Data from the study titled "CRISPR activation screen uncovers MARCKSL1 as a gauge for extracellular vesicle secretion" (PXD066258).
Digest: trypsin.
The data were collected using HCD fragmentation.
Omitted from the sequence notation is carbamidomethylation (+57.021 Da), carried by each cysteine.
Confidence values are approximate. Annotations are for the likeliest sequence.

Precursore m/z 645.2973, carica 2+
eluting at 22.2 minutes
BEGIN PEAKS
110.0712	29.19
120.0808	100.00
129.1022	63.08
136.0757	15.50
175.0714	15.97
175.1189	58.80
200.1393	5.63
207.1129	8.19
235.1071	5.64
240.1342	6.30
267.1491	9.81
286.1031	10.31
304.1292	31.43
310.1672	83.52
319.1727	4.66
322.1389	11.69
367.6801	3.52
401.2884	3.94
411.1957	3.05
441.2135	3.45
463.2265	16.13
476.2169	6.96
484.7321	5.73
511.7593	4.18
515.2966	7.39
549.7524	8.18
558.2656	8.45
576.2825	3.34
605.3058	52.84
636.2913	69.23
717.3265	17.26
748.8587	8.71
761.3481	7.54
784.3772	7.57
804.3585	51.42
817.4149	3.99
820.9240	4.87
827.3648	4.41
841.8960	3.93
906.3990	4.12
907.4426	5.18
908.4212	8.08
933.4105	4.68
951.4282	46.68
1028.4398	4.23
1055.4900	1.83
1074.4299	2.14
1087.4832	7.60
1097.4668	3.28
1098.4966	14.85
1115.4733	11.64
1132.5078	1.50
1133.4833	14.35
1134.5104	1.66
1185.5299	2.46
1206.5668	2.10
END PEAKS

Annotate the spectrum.
175.1189 y1 +R, 319.1727 y3 +GS, 463.2265 y5 +GS, 310.1672 y6^2 +R, 367.6801 y7^2 +D, 411.1957 y8^2 +S, 484.7321 y9^2 +F, 558.2656 y10^2 +F, 175.0714 b2 +SS, 322.1389 b3 +F, 827.3648 b7, 1028.4398 b10 +GSG, 1115.4733 b11 +S, 717.3265 y7-17, 804.3585 y8-17, 951.4282 y9-17, 476.2169 y9-17^2, 1098.4966 y10-17, 549.7524 y10-17^2, 1185.5299 y11-17, 304.1292 b3-18, 1097.4668 b11-18, 1087.4832 a11, 636.2913 prec-18^2, 207.1129 int(SF-28), 235.1071 int(SF), 120.0808 imm F

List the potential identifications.
SSFFSDRGSGSR
Confidence in the match: high

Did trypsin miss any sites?
1: after R7.

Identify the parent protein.
ATP-dependent RNA helicase DDX3X (DDX3X, O00571), residues 82 to 93.